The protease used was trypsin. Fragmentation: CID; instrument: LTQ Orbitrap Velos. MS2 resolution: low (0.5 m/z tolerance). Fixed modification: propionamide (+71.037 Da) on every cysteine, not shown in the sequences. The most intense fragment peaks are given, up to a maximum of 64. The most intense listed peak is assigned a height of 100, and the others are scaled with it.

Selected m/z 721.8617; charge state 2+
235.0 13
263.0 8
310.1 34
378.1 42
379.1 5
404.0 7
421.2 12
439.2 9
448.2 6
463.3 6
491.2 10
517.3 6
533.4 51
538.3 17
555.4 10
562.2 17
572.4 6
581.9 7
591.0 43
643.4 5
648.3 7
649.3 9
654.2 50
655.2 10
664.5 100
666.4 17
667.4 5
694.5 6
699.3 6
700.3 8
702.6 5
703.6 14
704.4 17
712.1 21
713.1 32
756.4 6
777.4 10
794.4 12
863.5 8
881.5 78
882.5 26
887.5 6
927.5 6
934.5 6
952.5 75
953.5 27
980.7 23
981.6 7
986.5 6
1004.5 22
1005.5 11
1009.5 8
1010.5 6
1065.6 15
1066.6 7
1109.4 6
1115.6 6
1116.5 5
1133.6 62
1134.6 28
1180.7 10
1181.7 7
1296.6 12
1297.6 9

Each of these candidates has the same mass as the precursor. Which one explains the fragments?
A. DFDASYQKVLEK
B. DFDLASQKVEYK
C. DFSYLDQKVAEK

Which one? B, DFDLASQKVEYK.

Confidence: very high, 99%
Annotated peaks: 310.1: y2, 439.2: y3, 538.3: y4, 666.4: y5, 794.4: y6, 881.5: y7, 952.5: y8, 1065.6: y9, 533.4: y9++, 1180.7: y10, 591.0: y10++, 664.5: y11++, 263.0: b2, 378.1: b3, 491.2: b4, 562.2: b5, 777.4: b7, 1004.5: b9, 1133.6: b10, 1296.6: b11, 421.2: y3-H2O, 648.3: y5-H2O, 863.5: y7-H2O, 934.5: y8-H2O, 581.9: y10-H2O++, 887.5: b8-H2O, 986.5: b9-H2O, 1115.6: b10-H2O, 235.0: a2, 463.3: a4, 649.3: b6 or y5-NH3, 713.1: p-H2O++, 379.1: b3 isotope, 667.4: y5 isotope, 882.5: y7 isotope, 953.5: y8 isotope, 1005.5: b9 isotope, 1066.6: y9 isotope, 1134.6: b10 isotope, 1181.7: y10 isotope, 1297.6: b11 isotope